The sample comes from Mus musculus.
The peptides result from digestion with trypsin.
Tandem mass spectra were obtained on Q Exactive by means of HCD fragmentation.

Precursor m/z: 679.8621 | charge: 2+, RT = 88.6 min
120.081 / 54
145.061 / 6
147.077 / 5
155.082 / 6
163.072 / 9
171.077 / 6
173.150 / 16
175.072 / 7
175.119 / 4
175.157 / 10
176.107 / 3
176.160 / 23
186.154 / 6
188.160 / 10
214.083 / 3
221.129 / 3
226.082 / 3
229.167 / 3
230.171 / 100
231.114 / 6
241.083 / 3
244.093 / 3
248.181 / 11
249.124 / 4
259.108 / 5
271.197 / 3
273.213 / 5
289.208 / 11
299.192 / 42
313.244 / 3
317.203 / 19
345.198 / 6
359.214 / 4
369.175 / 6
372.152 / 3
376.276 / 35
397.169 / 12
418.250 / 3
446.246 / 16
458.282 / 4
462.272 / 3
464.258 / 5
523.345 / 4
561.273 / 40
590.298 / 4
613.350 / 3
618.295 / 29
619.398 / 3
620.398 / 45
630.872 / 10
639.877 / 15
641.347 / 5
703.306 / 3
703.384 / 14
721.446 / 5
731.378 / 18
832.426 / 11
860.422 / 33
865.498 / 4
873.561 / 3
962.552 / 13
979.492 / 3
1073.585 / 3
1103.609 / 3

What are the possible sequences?
[+229.1629]-S[+79.9663]PGSTPFK[+229.1629] (confidence 0.99)

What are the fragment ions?
120.081 imm. F; 230.171 cleaved tag; 369.175 a1; 376.276 y1; 397.169 b1; 523.345 y2; 620.398 y3; 630.872 prec-H3PO4^2+; 641.347 b5-H3PO4; 721.446 y4; 865.498 y6; 962.552 y7

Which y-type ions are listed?
y1, y2, y3, y4, y6 and y7.

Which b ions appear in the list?
b1.

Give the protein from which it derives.
LIM and calponin homology domains-containing protein 1 (Limch1, Q3UH68), residues 757 to 764.

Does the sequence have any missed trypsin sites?
Missed sites: 0.